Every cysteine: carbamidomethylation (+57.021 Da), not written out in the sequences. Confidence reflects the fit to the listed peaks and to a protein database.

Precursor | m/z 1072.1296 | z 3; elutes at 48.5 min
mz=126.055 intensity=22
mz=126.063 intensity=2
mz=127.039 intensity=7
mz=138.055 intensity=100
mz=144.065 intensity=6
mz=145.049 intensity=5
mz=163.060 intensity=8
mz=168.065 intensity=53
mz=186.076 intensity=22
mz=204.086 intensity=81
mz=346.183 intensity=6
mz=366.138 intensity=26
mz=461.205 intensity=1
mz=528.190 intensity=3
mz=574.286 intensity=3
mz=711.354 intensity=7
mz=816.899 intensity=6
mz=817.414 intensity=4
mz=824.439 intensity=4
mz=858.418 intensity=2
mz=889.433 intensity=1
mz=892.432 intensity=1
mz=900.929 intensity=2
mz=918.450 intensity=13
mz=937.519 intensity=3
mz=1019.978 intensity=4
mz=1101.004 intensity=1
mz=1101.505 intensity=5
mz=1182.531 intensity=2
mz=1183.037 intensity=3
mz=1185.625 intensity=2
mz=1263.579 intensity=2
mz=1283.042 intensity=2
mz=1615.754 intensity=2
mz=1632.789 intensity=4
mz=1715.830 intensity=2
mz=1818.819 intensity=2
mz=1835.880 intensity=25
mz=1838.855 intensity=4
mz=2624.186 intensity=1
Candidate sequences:
1) FGN(HexNAc3Hex6)ETFIIHLDNGR [90%]
Modified residues: an N-glycan of composition HexNAc3Hex6 on N3
Elemental formula: C133H208N24O67
Mass error: +2.0 ppm
Protein match: Extracellular serine/threonine protein kinase FAM20C (FAM20C, Q8IXL6)
Residues: 468-481
Observed mass: 3213.367 Da
Residues whose order the peaks leave open: F1-E4, T5-F6, N12-R14
Fragment ions: 138.06 [HexNAc fragment], 144.07 [HexNAc fragment], 168.07 [HexNAc-2H2O], 186.08 [HexNAc-H2O], 204.09 [HexNAc], 346.18 [y3], 366.14 [HexHexNAc], 461.21 [y4], 528.19 [Hex2HexNAc], 574.29 [y5], 711.35 [y6], 816.90 [Y0++], 824.44 [y7], 918.45 [Y1++], 937.52 [y8], 1019.98 [Y2++], 1101.00 [Y3++], 1185.63 [y10], 1632.79 [Y0], 1835.88 [Y1]

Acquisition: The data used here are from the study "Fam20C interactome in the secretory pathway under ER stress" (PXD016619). Biological source: Homo sapiens. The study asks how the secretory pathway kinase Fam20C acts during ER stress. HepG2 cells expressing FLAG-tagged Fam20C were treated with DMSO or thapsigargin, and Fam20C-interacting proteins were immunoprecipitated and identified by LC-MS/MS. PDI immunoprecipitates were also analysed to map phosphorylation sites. Sample details: strain: HepG2; material: cells; genotype: FLAG-tagged Fam20C overexpression; extract: anti-FLAG immunoprecipitation, in-gel digest. Enzyme used for proteolysis: trypsin. Instrument and fragmentation method: Q Exactive, HCD.